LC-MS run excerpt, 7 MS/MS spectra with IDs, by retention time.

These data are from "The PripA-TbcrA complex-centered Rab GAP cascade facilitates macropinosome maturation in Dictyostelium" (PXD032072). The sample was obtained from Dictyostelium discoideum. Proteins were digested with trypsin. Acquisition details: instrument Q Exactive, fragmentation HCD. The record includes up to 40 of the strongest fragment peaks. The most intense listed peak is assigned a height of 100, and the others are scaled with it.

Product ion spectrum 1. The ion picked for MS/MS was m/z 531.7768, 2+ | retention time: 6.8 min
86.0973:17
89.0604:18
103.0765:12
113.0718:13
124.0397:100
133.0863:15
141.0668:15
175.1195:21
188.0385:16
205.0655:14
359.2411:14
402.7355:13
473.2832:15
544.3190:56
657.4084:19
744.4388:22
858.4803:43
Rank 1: GM[Oxidation]NSLANAIR (0.99)
Chemical formula: C42H75N15O15S
Backbone bonds with an ion: 7 of 9
Measured neutral mass: 1061.539 Da
Order taken from the database: G1-M2, A8-I9
Peak labels: imm L/I at 86.10 | b2-CH4SO at 141.07 | y1 at 175.12 | b2 at 205.07 | y3 at 359.24 | y4 at 473.28 | y5 at 544.32 | y6 at 657.41 | y7 at 744.44 | y8 at 858.48

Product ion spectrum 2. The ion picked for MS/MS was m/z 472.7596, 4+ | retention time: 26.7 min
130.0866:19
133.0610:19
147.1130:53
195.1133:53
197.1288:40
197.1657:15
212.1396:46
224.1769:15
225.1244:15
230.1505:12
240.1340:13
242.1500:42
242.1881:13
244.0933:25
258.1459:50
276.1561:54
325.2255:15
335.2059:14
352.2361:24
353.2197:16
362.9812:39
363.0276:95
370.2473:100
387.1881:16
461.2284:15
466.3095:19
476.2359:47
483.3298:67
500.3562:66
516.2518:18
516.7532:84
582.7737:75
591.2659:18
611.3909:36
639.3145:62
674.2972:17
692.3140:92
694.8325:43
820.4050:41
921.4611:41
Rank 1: KLQLQLDQTKTDAEEK (0.99)
Chemical formula: C80H138N22O30
Backbone bonds with an ion: 12 of 15
Measured neutral mass: 1887.009 Da
Order taken from the database: K1-L2, D7-Q8, A13-E14
Peak labels: y1-NH3 at 130.09 | y1 at 147.11 | int TK-H2O at 212.14 | b2-H2O at 224.18 | int TK at 230.15 | int LQ at 242.15 | b2 at 242.19 | int DQ at 244.09 | y2-H2O at 258.15 | y2 at 276.16 | b3-H2O at 352.24 | b3-NH3 at 353.22 | b3 at 370.25 | y3-H2O at 387.19 | y8^2+ at 461.23 | b4-NH3 at 466.31 | y4 at 476.24 | b4 at 483.33 | y9-H2O^2+ at 516.25 | y9-NH3^2+ at 516.75 | y10^2+ at 582.77 | y5 at 591.27 | b5 at 611.39 | y11^2+ at 639.31 | y6-H2O at 674.30 | y6 at 692.31 | y12-NH3^2+ at 694.83 | y7 at 820.41 | y8 at 921.46

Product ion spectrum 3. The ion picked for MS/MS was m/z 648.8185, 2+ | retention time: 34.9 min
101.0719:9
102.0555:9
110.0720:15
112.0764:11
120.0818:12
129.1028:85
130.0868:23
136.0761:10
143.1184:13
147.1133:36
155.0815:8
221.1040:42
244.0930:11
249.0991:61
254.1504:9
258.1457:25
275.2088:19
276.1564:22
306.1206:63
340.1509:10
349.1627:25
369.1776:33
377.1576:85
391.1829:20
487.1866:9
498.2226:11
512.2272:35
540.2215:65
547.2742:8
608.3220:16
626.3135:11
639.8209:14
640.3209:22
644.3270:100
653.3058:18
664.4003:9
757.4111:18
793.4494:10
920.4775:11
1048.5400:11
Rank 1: [Gln->pyro-Glu]-QHGAYLPGVDEK (0.99)
Chemical formula: C58H85N15O19
Backbone bonds with an ion: 9 of 11
Measured neutral mass: 1295.622 Da
Order taken from the database: Q1-H2, G8-V9
Peak labels: imm Q at 101.07 | imm E at 102.06 | imm H at 110.07 | y1-H2O at 129.10 | y1-NH3 at 130.09 | imm Y at 136.08 | y1 at 147.11 | int PG at 155.08 | a2 at 221.10 | b2 at 249.10 | int PGV at 254.15 | y2-H2O at 258.15 | y2 at 276.16 | b3 at 306.12 | a4 at 349.16 | int PGVD at 369.18 | b4 at 377.16 | y3 at 391.18 | int PGVDE at 498.22 | a5 at 512.23 | b5 at 540.22 | y5 at 547.27 | y6-H2O at 626.31 | y6 at 644.33 | b6 at 653.31 | y7 at 757.41 | y8 at 920.48 | y10 at 1048.54

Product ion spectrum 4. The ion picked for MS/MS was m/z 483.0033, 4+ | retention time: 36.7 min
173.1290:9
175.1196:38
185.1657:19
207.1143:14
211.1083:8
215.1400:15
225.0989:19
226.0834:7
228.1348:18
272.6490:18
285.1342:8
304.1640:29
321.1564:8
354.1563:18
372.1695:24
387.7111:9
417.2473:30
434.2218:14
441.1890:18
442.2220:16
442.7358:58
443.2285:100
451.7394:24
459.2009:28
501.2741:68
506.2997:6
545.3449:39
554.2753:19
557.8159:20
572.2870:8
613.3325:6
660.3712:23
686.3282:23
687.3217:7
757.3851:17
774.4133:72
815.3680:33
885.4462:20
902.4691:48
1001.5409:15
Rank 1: SFHSINELVQNDKIER (0.99)
Chemical formula: C83H133N25O28
Backbone bonds with an ion: 13 of 15
Measured neutral mass: 1927.984 Da
Order taken from the database: S1-H3
Peak labels: y1 at 175.12 | a2 at 207.11 | int HS at 225.10 | int IN at 228.13 | int FH at 285.13 | y2 at 304.16 | b3-H2O at 354.16 | b3 at 372.17 | y6^2+ at 387.71 | y3 at 417.25 | b4-H2O at 441.19 | y7-H2O^2+ at 442.74 | y7-NH3^2+ at 443.23 | y7^2+ at 451.74 | b4 at 459.20 | y8^2+ at 501.27 | y4 at 545.34 | b5-H2O at 554.28 | y9^2+ at 557.82 | b5 at 572.29 | y10-H2O^2+ at 613.33 | y5 at 660.37 | b6 at 686.33 | y6-NH3 at 757.39 | y6 at 774.41 | b7 at 815.37 | y7-NH3 at 885.45 | y7 at 902.47 | y8 at 1001.54

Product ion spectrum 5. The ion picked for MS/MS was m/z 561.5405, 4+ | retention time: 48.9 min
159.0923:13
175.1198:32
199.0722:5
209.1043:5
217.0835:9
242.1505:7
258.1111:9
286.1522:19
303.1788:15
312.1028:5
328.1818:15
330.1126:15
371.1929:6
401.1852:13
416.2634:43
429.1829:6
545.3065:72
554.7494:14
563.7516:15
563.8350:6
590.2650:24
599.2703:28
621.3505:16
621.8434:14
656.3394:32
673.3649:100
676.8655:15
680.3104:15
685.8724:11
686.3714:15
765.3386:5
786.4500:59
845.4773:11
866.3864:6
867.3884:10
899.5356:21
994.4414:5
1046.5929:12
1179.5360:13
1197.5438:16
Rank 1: ESMVAHQTQNAFLLQEIQR (0.99)
Chemical formula: C96H155N29O31S
Backbone bonds with an ion: 10 of 18
Measured neutral mass: 2242.133 Da
Order taken from the database: E1-S2, M3-N10
Peak labels: y1 at 175.12 | b2-H2O at 199.07 | int AH at 209.10 | b2 at 217.08 | int LQ at 242.15 | int QE at 258.11 | y2-NH3 at 286.15 | y2 at 303.18 | y5-H2O^2+ at 328.18 | b3-H2O at 330.11 | int LQE at 371.19 | y3 at 416.26 | b4-H2O at 429.18 | y4 at 545.31 | b10-H2O^2+ at 554.75 | b10^2+ at 563.75 | b11-H2O^2+ at 590.27 | b11^2+ at 599.27 | y5-NH3 at 656.34 | y5 at 673.36 | b7-H2O at 765.34 | y6 at 786.45 | b8-H2O at 866.39 | y7 at 899.54 | b9-H2O at 994.44 | b11-H2O at 1179.54 | b11 at 1197.54

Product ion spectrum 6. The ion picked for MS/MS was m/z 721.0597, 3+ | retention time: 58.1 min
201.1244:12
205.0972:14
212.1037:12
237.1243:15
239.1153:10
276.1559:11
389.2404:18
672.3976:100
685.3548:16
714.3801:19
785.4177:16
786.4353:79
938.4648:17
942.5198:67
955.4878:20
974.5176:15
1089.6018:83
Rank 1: DKTALNAASTVFGVNPSVLEK (0.90)
Chemical formula: C95H157N25O32
Backbone bonds with an ion: 8 of 20
Measured neutral mass: 2160.157 Da
Order taken from the database: D1-A7, S9-V11, G13-V14, P16-V18, E20-K21
Peak labels: int TV at 201.12 | int FG at 205.10 | int NP at 212.10 | y2 at 276.16 | y3 at 389.24 | y6 at 672.40 | b7 at 714.38 | b8 at 785.42 | y7 at 786.44 | y9 at 942.52 | b10-H2O at 955.49 | y10 at 1089.60

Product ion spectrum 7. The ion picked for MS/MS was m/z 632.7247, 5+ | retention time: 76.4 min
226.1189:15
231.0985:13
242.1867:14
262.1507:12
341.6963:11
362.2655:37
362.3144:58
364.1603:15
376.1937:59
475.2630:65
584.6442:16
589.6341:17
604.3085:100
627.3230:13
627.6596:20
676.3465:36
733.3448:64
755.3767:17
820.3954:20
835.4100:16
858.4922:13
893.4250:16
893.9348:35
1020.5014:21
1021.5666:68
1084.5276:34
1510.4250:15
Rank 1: IKELESSRPVETFPHEFLWTEEVNSR (0.90)
Chemical formula: C142H215N37O45
Backbone bonds with an ion: 8 of 25
Measured neutral mass: 3158.587 Da
Order taken from the database: I1-K2, E3-E16, L18-T20, S25-R26
Peak labels: int ET at 231.10 | b2 at 242.19 | y2 at 262.15 | b6-H2O^2+ at 341.70 | int PHE at 364.16 | y3 at 376.19 | y4 at 475.26 | y5 at 604.31 | b16^3+ at 627.32 | b16^3+ 13C at 627.66 | b17^3+ at 676.35 | y6 at 733.34